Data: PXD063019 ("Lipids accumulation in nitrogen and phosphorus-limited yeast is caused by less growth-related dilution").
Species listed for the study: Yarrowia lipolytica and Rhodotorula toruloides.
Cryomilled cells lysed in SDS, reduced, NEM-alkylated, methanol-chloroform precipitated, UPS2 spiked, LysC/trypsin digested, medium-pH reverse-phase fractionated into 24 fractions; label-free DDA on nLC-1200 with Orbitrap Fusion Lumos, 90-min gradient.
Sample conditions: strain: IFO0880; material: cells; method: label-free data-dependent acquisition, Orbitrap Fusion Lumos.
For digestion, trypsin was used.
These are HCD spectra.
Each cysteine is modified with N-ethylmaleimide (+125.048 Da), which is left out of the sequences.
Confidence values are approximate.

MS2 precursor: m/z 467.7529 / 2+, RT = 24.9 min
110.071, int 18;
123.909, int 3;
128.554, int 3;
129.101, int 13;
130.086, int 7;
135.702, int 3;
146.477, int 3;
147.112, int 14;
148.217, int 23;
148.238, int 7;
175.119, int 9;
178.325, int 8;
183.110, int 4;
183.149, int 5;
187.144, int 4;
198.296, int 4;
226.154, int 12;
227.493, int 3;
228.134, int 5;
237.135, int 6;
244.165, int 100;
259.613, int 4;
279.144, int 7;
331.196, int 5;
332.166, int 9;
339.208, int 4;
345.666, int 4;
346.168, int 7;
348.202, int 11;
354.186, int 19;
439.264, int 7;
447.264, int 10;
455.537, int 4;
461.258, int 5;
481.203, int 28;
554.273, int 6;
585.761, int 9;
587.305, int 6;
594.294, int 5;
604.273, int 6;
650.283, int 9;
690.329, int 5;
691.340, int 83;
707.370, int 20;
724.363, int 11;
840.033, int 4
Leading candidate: PLHVEDPK
Certainty: probable
PTMs: none | Mass error: -0.8 ppm | Explained intensity: 61% | Cleavages seen: 5 of 7 | Neutral mass: 933.491 Da | Termini: one end was not made by the enzyme
Ions assigned: 110.071 Imm-H | 129.101 y(1)-18 | 130.086 y(1)-17 | 147.112 y(1) | 183.149 a(2) | 226.154 y(2)-18 | 237.135 internal HV | 244.165 y(2) | 346.168 b(6)^2+ | 348.202 b(3) | 447.264 b(4) | 481.203 internal HVED | 587.305 y(5) | 691.340 b(6) | 724.363 y(6)